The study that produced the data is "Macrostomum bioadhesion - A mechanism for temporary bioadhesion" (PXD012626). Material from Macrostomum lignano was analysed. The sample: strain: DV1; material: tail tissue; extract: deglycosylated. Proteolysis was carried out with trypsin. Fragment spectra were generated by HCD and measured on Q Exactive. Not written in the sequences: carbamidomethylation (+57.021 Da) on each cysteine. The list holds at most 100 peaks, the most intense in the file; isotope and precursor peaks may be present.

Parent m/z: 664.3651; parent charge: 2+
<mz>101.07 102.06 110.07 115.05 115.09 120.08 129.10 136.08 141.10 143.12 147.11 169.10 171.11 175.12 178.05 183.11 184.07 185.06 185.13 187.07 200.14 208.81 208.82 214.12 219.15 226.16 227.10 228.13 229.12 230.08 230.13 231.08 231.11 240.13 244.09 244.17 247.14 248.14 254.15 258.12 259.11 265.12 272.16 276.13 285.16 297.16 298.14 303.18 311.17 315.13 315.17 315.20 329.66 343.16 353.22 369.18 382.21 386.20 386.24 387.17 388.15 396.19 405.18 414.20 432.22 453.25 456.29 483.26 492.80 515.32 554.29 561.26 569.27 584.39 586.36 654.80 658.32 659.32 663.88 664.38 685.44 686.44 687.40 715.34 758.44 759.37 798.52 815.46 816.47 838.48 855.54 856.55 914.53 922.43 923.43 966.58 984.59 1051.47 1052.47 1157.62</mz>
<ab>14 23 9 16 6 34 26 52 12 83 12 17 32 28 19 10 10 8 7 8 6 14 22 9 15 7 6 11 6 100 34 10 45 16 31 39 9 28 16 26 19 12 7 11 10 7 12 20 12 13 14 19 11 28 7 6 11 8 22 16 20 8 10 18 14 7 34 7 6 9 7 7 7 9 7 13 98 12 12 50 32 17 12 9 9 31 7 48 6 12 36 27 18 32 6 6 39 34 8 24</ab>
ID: AVGGEVGATASLAPK - very strong, 99%
Modifications: none
Mass error: +1.0 ppm
Matched intensity: 28%
Bond coverage: 12 of 14
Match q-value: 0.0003
Measured neutral mass: 1326.716 Da
Order taken from the database: A1-V2, S11-L12
What each peak is:
m/z 102.06: imm. E
m/z 129.10: y1-H2O+
m/z 143.12: a2+
m/z 147.11: y1+
m/z 171.11: b2+
m/z 200.14: a3+
m/z 214.12: VGG internal
m/z 226.16: y2-H2O+
m/z 228.13: b3+
m/z 244.09: GGE internal
m/z 244.17: y2+
m/z 254.15: ASL-H2O internal
m/z 272.16: ASL internal
m/z 285.16: b4+
m/z 315.20: y3+
m/z 343.16: VGGE internal
m/z 386.20: a5+
m/z 396.19: b5-H2O+
m/z 414.20: b5+
m/z 515.32: y5+
m/z 586.36: y6+
m/z 687.40: y7+
m/z 758.44: y8+
m/z 815.46: y9+
m/z 816.47: y9+ isotope
m/z 914.53: y10+
m/z 1157.62: y13+